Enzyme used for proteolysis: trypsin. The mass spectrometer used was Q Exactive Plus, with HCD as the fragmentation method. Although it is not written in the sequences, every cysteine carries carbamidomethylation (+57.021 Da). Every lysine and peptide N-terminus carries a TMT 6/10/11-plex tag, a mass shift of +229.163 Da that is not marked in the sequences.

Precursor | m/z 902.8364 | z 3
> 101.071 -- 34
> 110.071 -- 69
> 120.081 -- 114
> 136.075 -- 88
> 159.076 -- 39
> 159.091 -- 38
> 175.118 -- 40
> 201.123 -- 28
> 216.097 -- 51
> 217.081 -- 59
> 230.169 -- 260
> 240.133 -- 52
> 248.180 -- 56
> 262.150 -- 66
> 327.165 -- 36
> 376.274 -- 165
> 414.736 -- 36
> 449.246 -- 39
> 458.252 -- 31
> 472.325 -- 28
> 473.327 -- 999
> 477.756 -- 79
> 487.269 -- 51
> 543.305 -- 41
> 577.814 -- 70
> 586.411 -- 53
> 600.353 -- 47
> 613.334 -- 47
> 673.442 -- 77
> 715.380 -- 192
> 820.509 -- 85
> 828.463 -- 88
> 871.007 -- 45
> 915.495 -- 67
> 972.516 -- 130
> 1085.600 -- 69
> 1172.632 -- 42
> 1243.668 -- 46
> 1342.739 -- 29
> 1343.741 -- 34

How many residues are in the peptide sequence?
Residue count: 22.

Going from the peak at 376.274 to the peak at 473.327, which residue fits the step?
Delta = 97.053; match: proline (P) (residue mass 97.053).

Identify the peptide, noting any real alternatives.
EGALDLSGLSAVDTSQLFSIPK
Reliability: very strong

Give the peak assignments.
376.274 y1+ | 473.327 y2+ | 586.411 y3+ | 673.442 y4+ | 820.509 y5+ | 487.269 b3+ | 600.353 b4+ | 715.380 b5+ | 828.463 b6+ | 915.495 b7+ | 972.516 b8+ | 1085.600 b9+ | 1172.632 b10+ | 1243.668 b11+ | 1342.739 b12+ | 159.076 internal-SA | 201.123 internal-LS | 216.097 internal-SQ | 217.081 internal-DT | 101.071 immonium Q | 120.081 immonium F | 230.169 intact tag | 1343.741 b12+ iso1

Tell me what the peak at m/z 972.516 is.
m/z 972.516 is due to b8+, that is, the first 8 residues (EGALDLSG), charge 1+.